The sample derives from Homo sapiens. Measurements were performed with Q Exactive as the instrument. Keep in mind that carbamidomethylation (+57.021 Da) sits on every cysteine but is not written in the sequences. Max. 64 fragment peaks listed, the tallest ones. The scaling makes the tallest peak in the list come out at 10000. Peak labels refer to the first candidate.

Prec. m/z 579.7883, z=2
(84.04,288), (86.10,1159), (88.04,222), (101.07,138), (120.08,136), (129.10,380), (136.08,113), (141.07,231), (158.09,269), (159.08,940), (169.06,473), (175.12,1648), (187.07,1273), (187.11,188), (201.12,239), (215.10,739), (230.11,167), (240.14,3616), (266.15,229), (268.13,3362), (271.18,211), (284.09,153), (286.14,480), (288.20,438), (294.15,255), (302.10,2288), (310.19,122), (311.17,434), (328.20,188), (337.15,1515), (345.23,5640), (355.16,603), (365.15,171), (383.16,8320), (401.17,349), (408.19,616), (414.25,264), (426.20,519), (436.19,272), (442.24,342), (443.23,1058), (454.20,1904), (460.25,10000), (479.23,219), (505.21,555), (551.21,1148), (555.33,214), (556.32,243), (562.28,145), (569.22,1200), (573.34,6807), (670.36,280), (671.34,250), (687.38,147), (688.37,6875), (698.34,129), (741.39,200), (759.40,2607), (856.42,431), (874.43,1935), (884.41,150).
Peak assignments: [(175.12, "y1 +R"), (288.20, "y2 +L"), (345.23, "y3 +G"), (460.25, "y4 +D"), (266.15, "y5²⁺ +A"), (158.09, "y1-NH3"), (271.18, "y2-NH3"), (328.20, "y3-NH3"), (442.24, "y4-H2O"), (443.23, "y4-NH3"), (230.11, "internal GTA"), (286.14, "internal DGL"), (84.04, "imm. E-H2O"), (86.10, "imm. L/I"), (88.04, "imm. D"), (101.07, "imm. Q")]
Likeliest peptide: (ac)-LEQGGTADGLR
Assignment confidence: 0.99
Modified residues: acetylation on the N-terminus | Elemental formula: C47H79N15O19 | Calculated monoisotopic mass: 1157.5677 Da | Organism: Homo sapiens | Observed mass: 1157.562 Da | Residues the ladder does not order: L1-T6